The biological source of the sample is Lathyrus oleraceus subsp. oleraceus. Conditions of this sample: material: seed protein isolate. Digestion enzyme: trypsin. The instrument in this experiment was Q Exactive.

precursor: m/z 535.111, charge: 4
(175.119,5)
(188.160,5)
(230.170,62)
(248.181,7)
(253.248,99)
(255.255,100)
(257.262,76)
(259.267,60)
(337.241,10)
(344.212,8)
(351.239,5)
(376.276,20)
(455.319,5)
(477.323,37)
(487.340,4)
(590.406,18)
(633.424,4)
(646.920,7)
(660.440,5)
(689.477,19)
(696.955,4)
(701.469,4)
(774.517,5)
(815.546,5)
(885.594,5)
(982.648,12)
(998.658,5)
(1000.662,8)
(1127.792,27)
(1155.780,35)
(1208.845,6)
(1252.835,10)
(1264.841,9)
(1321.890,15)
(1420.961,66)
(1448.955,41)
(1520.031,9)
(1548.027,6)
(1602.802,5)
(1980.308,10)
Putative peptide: [TMT6plex]-NK[TMT6plex]PK[TMT6plex]PPVVITK[TMT6plex] (firm, 99%)
Elemental formula: C89[13C]16H181N19[15N]4O22
Monoisotopic mass: 2136.4170 Da
Intensity explained: 48%
Cleavages seen: 8 of 10
Observed mass: 2136.415 Da
Order not fixed by the main ion series: P3-K4, P6-V7
Ion assignments: [(1420.961, "a7"), (230.170, "tag ion"), (1448.955, "b7"), (477.323, "y2"), (1155.780, "b4"), (1127.792, "a4"), (376.276, "y1"), (689.477, "y4"), (590.406, "y3"), (1321.890, "y8-H2O"), (982.648, "y7"), (1252.835, "b5"), (1520.031, "a8"), (344.212, "b1"), (1548.027, "b8"), (774.517, "b8++"), (351.239, "b2++"), (885.594, "y6"), (701.469, "b2")]